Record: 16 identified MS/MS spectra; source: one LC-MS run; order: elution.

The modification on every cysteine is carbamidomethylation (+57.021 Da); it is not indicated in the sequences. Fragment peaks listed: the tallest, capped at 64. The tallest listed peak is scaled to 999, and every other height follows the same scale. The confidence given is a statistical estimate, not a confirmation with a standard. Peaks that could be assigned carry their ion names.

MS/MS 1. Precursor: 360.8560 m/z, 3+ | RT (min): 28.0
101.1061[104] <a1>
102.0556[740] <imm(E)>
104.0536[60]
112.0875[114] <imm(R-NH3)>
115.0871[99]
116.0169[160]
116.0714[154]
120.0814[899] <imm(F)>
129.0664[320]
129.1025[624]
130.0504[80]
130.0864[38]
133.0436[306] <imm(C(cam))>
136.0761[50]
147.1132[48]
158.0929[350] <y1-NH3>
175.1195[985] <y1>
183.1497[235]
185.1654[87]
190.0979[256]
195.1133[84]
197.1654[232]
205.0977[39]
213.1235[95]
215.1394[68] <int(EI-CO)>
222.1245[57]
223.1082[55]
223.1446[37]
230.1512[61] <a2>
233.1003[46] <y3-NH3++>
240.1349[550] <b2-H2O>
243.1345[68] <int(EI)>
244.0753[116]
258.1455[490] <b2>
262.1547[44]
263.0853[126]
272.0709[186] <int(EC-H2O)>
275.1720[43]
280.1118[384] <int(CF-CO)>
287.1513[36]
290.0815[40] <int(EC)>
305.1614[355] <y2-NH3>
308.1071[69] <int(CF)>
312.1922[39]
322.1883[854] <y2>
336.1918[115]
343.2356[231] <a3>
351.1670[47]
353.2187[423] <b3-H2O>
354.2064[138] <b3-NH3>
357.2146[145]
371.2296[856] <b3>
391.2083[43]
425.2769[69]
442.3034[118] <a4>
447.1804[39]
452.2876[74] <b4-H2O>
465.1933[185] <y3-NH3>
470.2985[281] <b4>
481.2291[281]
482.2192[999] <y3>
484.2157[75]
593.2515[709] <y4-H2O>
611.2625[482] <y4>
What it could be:
- KEIVECFR | confident
Modified residues: only the fixed ones
Matched intensity: 74%
Residues the ladder does not order: K1-E2

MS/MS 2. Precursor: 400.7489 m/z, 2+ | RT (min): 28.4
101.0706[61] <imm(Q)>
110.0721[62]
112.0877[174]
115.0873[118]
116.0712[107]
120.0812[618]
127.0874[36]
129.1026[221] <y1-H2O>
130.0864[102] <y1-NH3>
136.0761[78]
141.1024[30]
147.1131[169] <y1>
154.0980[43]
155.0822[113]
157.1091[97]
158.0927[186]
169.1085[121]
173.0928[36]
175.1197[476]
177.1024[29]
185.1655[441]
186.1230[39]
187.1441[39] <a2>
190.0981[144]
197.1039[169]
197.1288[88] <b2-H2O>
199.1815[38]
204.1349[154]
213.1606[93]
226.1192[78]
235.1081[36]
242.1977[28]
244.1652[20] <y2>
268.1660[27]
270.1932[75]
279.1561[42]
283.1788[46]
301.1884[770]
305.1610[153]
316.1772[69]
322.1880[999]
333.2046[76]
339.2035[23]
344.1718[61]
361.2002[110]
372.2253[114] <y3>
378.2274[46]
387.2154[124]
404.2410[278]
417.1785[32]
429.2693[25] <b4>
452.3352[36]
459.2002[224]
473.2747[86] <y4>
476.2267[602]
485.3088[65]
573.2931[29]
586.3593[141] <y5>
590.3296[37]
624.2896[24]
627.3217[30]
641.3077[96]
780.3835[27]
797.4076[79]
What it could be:
- TLITQPK | probable
Modified residues: none
Matched intensity: 12%
Residues the ladder does not order: T1-L2

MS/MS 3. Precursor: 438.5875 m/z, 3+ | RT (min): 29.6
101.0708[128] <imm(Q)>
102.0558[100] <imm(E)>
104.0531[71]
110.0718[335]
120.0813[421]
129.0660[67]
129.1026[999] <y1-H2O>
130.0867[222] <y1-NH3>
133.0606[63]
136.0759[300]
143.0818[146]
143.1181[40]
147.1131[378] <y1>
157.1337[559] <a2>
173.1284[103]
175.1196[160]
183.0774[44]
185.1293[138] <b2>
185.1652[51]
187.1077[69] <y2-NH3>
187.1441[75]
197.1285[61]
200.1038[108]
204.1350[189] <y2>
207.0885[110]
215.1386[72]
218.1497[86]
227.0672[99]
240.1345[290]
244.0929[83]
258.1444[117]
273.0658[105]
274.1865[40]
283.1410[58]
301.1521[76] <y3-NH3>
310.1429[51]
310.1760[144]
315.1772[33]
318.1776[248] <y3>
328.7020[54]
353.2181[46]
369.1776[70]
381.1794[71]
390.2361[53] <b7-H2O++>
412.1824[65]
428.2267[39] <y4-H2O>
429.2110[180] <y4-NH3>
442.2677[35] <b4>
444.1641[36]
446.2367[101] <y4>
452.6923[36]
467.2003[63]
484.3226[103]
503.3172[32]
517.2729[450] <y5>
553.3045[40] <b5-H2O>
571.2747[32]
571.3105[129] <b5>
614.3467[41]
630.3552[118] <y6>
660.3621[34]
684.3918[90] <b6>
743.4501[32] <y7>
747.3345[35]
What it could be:
- ALEKELLAQNGK | confident
Modified residues: none
Matched intensity: 52%
Residues the ladder does not order: A1-L2, E3-K4

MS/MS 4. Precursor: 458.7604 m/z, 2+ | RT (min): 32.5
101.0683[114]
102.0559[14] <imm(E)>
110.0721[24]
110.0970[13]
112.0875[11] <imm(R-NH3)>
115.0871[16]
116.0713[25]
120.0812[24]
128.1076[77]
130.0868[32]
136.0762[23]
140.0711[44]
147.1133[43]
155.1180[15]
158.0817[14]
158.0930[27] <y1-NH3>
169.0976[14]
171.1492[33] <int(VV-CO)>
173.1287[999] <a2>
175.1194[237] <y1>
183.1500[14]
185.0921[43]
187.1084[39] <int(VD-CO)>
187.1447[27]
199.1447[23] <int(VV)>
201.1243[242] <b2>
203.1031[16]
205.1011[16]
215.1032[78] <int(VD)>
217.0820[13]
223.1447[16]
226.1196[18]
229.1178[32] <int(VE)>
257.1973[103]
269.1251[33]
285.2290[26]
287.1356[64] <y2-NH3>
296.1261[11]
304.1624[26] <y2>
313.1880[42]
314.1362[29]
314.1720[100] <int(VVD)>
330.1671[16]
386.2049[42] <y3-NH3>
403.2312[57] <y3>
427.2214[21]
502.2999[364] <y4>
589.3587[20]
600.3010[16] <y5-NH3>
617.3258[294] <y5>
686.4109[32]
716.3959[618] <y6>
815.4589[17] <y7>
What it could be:
- TVVDVVER | confident
Modified residues: none
Matched intensity: 77%
Residues the ladder does not order: none

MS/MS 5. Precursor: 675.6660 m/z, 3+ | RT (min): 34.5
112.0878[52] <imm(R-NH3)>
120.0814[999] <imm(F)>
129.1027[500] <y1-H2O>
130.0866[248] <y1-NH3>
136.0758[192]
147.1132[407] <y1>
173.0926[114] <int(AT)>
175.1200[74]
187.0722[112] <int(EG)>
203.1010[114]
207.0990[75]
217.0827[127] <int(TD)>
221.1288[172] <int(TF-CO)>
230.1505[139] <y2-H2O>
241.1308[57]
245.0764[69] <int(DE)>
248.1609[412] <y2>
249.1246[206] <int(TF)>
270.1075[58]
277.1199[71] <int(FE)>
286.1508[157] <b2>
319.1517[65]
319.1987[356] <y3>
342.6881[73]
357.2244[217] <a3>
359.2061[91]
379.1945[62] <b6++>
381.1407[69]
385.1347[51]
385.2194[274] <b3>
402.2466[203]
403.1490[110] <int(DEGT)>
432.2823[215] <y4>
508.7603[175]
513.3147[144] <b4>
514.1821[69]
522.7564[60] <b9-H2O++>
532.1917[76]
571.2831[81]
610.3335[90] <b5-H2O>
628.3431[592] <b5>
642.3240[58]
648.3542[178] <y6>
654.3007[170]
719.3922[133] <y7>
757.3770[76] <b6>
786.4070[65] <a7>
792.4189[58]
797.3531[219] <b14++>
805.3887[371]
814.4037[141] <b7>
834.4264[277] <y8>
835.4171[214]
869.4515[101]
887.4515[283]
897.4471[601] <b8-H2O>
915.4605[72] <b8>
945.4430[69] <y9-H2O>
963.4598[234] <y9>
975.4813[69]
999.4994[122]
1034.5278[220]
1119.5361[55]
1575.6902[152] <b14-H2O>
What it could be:
- REVKDEGTFEDATDIATK | confident
Modified residues: none
Matched intensity: 71%
Residues the ladder does not order: R1-E2, T13-D14

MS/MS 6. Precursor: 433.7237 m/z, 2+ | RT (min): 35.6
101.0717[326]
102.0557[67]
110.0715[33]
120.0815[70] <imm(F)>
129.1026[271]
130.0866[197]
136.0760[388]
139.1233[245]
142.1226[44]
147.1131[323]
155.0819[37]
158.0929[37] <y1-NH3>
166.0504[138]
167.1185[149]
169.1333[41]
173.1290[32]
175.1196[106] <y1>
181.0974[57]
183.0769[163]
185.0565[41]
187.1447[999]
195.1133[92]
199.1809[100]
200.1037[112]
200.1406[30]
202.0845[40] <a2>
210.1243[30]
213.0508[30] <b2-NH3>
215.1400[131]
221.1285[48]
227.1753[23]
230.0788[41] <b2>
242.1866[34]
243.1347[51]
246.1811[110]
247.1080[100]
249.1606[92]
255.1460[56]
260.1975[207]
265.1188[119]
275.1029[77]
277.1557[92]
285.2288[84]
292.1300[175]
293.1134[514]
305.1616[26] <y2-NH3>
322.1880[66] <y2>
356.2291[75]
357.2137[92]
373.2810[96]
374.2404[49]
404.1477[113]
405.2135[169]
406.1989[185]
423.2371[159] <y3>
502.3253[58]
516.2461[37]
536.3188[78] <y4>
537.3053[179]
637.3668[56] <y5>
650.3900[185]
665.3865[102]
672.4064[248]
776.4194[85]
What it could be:
- DNTITFR | probable
Modified residues: none
Matched intensity: 9%
Residues the ladder does not order: D1-N2

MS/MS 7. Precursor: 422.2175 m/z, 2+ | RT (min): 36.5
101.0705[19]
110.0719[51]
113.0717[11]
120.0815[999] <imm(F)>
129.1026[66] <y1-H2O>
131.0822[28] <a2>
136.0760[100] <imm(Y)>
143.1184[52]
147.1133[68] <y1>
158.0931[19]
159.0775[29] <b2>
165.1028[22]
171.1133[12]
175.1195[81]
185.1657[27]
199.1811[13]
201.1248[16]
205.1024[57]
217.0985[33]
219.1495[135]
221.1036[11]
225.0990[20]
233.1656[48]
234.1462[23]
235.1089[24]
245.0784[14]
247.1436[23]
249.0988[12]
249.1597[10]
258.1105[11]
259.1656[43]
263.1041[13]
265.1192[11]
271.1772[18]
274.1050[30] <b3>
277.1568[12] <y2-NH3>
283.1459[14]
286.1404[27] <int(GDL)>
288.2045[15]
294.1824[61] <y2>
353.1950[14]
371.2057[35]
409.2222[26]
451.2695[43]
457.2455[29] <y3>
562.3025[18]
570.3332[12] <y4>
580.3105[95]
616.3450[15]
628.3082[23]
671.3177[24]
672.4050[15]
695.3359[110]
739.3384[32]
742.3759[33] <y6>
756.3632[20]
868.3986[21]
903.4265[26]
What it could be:
- TGDLYFK | confident
Modified residues: none
Matched intensity: 52%
Residues the ladder does not order: none

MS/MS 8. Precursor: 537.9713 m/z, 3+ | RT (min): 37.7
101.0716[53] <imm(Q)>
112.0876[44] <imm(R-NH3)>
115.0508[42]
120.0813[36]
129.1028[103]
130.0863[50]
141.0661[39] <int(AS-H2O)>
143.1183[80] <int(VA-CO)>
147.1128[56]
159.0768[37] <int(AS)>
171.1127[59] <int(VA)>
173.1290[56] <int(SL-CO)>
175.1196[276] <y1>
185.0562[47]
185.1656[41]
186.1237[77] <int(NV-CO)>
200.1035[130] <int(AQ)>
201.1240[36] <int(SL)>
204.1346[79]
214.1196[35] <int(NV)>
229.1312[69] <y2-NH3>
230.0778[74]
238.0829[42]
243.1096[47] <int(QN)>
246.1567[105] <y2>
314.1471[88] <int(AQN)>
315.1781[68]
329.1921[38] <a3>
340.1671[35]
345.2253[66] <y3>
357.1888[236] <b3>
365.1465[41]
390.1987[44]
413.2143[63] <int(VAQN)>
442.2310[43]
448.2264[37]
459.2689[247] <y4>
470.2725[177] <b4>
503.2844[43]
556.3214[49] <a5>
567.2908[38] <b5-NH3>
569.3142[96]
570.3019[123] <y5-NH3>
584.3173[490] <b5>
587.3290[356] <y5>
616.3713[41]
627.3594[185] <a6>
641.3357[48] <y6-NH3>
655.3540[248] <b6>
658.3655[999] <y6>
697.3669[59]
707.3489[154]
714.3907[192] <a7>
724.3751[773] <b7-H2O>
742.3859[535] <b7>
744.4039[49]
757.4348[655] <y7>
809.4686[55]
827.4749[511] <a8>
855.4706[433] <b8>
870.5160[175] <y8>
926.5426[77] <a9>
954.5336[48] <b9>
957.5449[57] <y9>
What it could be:
- RAELNASLVAQNVAR | confident
Modified residues: none
Matched intensity: 86%
Residues the ladder does not order: R1-E3

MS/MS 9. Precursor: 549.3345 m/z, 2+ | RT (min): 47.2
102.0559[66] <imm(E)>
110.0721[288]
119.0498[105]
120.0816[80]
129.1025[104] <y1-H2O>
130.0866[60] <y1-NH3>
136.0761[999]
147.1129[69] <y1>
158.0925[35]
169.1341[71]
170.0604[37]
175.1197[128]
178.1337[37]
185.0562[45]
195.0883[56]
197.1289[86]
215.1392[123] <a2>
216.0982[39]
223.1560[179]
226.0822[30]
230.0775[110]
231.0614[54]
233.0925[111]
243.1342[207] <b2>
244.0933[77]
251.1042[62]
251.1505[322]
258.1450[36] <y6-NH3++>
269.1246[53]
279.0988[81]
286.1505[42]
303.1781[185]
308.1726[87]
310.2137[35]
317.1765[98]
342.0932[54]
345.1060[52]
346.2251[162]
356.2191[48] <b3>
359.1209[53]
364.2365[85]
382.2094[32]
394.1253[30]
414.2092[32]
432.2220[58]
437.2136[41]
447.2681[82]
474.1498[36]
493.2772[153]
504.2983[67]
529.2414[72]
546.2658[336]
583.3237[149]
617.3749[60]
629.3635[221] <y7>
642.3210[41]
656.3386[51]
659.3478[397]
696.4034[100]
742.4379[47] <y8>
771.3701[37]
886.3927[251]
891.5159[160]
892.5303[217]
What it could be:
- IEILPGGGITK | probable
Modified residues: none
Matched intensity: 13%
Residues the ladder does not order: I1-E2, P5-T10
Probably co-isolated: HLLEYDDVLNEQR [z=3] - y1 175.1197, b2 251.1505, y2 303.1781, b3 364.2365, y3 432.2220, b4 493.2772, y4 546.2658, b5 656.3386, y5 659.3478, b6 771.3701, b7 886.3927

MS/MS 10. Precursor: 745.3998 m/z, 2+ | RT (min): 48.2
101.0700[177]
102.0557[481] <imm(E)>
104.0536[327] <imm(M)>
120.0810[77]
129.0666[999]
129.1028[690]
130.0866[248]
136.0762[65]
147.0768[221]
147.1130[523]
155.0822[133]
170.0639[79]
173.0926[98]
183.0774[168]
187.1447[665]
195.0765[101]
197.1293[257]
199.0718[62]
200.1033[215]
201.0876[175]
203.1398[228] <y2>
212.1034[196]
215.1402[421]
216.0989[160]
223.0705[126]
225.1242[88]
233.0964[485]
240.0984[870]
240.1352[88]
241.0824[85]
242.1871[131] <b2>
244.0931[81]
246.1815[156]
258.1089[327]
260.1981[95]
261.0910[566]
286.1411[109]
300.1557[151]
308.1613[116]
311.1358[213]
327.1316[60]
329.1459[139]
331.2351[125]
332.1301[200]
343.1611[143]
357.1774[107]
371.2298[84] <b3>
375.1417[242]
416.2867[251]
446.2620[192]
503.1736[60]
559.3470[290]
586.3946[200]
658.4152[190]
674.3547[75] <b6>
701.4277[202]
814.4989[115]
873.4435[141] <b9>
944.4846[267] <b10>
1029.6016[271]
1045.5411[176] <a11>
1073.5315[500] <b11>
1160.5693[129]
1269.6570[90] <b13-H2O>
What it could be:
- IKEAMTAAGAEITIA | probable
Modified residues: none
Matched intensity: 17%
Residues the ladder does not order: I1-K2, A4-T6, A7-G9, I12-T13, I14-A15

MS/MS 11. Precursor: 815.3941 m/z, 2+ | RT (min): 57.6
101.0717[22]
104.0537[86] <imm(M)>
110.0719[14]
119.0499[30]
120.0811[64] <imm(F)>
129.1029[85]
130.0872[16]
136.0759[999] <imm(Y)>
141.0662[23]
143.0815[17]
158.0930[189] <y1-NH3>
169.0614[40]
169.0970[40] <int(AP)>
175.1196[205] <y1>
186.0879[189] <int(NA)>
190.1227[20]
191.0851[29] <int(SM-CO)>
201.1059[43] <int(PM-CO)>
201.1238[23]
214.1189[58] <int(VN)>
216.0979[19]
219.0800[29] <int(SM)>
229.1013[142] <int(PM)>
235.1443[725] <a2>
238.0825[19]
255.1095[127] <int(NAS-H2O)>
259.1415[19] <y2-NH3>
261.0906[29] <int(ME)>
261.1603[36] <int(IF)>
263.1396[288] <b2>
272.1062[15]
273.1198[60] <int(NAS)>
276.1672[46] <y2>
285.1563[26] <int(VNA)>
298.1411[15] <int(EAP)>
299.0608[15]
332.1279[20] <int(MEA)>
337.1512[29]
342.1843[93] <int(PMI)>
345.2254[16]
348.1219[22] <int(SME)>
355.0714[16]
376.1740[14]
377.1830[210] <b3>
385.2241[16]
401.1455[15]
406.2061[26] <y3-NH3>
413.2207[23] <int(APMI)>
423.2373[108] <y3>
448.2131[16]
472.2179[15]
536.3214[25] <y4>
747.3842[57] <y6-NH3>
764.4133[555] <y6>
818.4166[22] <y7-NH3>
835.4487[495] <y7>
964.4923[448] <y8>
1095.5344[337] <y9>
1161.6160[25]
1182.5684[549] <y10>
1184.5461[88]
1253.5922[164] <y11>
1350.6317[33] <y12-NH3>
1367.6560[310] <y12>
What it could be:
- YVNASMEAPMIFTR | confident
Modified residues: none
Matched intensity: 92%
Residues the ladder does not order: Y1-V2, P9-M10

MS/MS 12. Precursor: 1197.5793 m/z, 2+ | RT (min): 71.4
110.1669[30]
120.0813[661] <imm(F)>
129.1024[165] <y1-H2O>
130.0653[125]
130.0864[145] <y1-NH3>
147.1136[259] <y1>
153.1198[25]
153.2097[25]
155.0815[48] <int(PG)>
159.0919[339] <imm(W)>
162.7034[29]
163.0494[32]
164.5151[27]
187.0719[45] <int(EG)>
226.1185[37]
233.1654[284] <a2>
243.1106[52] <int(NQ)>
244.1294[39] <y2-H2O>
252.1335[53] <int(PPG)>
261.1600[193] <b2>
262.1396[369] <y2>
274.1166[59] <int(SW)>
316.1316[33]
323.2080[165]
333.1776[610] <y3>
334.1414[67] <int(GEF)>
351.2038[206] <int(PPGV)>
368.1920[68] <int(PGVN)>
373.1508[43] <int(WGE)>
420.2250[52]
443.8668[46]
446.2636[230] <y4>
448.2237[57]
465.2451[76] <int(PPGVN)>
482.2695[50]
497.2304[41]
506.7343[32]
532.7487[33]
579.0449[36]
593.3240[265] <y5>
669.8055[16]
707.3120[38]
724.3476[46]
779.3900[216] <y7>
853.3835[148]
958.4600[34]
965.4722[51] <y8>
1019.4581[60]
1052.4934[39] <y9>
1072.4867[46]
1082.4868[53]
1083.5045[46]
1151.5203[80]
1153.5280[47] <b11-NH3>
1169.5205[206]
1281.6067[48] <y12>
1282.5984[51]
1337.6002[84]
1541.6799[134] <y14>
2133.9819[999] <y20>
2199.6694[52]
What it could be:
- LFPPGVNQMEGTASWGEFIADK | confident
Modified residues: none
Matched intensity: 76%
Residues the ladder does not order: L1-F2, P3-Q8, M9-E10, G11-A13, G16-E17

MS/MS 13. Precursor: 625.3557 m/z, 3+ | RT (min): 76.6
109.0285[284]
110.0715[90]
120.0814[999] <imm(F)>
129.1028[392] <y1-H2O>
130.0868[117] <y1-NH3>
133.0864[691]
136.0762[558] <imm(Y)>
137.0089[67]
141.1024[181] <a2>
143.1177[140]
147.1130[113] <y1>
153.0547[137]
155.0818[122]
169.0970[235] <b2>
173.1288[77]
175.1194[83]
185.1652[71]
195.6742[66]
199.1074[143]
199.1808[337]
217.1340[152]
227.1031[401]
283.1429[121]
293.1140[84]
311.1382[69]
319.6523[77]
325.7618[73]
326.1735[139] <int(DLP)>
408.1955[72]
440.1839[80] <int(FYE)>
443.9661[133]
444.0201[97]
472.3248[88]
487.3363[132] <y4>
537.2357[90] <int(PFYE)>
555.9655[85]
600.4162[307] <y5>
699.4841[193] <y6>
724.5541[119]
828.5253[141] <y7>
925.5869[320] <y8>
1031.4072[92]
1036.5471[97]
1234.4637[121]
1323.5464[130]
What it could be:
- APFYEIDLPEVIALRK | probable
Modified residues: none
Matched intensity: 48%
Residues the ladder does not order: A1-P2, F3-L8, A13-R15

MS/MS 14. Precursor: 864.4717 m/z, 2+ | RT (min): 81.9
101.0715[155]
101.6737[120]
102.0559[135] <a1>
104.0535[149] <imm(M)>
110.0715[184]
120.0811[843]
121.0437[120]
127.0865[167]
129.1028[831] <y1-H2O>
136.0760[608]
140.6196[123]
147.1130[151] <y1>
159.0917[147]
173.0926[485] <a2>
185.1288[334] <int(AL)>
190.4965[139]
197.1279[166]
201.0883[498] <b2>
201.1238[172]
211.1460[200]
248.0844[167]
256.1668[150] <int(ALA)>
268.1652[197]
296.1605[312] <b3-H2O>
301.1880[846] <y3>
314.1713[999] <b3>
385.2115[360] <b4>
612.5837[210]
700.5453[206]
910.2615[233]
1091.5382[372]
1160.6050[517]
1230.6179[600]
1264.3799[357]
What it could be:
- EALAIAMIKELEDGPK | probable
Modified residues: none
Matched intensity: 47%
Residues the ladder does not order: E1-A2, I5-D13, G14-P15

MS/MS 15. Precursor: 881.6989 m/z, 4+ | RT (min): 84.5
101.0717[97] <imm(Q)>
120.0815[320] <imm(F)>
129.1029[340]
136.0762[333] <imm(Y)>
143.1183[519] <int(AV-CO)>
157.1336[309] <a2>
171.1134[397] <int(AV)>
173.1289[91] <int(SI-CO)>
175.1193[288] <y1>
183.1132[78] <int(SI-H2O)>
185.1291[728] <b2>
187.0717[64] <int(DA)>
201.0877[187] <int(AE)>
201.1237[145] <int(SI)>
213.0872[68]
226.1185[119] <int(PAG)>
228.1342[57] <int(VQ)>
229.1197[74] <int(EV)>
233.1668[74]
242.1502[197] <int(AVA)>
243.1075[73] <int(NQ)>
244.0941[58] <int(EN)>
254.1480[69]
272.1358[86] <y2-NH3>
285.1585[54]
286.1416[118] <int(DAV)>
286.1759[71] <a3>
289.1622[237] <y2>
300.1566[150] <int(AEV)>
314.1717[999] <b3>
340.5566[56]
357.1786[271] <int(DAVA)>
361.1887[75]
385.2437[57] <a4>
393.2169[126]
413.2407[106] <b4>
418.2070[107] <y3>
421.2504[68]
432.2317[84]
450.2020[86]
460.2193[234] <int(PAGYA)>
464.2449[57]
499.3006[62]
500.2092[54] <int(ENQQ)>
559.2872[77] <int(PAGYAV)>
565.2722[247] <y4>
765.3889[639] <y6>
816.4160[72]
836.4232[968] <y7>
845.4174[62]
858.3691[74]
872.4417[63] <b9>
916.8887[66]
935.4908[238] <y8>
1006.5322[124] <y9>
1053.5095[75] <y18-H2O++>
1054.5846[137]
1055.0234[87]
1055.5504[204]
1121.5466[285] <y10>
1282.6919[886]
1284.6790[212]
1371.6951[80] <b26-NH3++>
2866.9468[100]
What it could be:
- IAEVPAGYAVQMGIFLKDENQQDAVASIFENR | probable
Modified residues: none
Matched intensity: 75%
Residues the ladder does not order: I1-A2, P5-A9, V10-Q22, S27-I28

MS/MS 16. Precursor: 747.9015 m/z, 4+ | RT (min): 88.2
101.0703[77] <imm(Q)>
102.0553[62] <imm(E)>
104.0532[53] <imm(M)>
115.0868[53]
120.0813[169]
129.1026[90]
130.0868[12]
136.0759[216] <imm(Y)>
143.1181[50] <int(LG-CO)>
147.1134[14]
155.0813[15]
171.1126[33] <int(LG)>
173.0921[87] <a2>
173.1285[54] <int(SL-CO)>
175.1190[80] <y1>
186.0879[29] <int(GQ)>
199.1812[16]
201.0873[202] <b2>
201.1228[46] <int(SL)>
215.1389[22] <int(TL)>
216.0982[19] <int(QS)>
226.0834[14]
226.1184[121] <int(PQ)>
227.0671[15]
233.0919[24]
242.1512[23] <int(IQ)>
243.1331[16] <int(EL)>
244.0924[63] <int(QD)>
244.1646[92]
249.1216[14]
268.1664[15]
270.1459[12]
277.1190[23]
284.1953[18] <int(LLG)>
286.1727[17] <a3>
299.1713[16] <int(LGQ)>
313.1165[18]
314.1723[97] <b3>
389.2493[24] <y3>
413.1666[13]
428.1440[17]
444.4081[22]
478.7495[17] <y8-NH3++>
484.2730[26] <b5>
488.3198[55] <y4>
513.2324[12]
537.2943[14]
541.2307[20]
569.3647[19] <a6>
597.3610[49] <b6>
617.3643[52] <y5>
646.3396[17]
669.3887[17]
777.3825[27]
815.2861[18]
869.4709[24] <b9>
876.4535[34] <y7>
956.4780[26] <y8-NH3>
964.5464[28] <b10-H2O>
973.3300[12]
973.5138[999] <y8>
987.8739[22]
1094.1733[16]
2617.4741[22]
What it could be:
- AELLGLGQSLIYSIQDSNIPQMEVTLR | probable
Modified residues: none
Matched intensity: 77%
Residues the ladder does not order: A1-E2, L4-G5, G7-S9, L10-I19, Q21-M22, T25-L26

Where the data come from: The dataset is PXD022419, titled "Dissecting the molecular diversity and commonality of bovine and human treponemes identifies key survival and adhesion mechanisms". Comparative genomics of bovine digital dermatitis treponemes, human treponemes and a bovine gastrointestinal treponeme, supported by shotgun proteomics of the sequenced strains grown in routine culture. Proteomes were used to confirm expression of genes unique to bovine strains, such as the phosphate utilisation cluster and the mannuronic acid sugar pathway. Conditions of this sample: material: cell pellet. Digestion was done with trypsin. Mass spectrometer: Q Exactive.